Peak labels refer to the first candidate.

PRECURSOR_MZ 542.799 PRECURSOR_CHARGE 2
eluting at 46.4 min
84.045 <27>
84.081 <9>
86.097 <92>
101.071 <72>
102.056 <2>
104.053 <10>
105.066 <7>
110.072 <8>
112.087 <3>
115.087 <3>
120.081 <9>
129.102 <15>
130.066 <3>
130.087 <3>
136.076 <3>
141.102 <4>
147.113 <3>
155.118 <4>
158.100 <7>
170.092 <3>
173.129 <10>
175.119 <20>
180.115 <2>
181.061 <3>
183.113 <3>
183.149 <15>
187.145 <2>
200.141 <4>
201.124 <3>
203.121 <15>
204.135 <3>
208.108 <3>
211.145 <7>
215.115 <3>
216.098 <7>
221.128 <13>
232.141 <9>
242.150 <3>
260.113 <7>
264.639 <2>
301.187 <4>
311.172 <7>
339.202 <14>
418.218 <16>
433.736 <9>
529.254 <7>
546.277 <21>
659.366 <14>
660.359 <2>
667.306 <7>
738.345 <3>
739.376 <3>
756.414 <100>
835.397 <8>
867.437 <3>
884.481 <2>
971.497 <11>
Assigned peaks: 84.045 -> Imm-Q-NH3, 86.097 -> Imm-L/I, 101.071 -> Imm-Q, 112.087 -> Imm-R-NH3, 173.129 -> a2, 175.119 -> y1, 183.113 -> b2-H2O, 183.149 -> internal-PI-CO, 201.124 -> b2, 211.145 -> internal-PI, 215.115 -> y2-NH3, 216.098 -> internal-SQ, 232.141 -> y2, 242.150 -> internal-IQ, 301.187 -> a3, 311.172 -> b3-H2O, 339.202 -> internal-QPI, 418.218 -> y3, 529.254 -> y4-NH3, 546.277 -> y4, 659.366 -> y5, 739.376 -> y6-NH3, 756.414 -> y6, 867.437 -> y7-NH3, 884.481 -> y7, 971.497 -> y8
Putative IDs:
#1 ISQPIQWGR - secure, 99%
Modifications: none; Elemental formula: C49H77N15O13; Monoisotopic mass: 1083.5825 Da; Share of listed intensity explained: 73%; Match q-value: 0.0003; Neutral mass: 1083.583 Da; Order not fixed by the main ion series: none

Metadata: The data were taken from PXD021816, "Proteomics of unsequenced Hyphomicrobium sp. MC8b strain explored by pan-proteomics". The biological source of the sample is Hyphomicrobium sp. MC8b. The sample: strain: MC8b; material: cells; medium: mineral minimal medium; time: exponential phase; genome: PRJEB40967. Proteolysis: trypsin. Analysis was carried out on Q Exactive HF.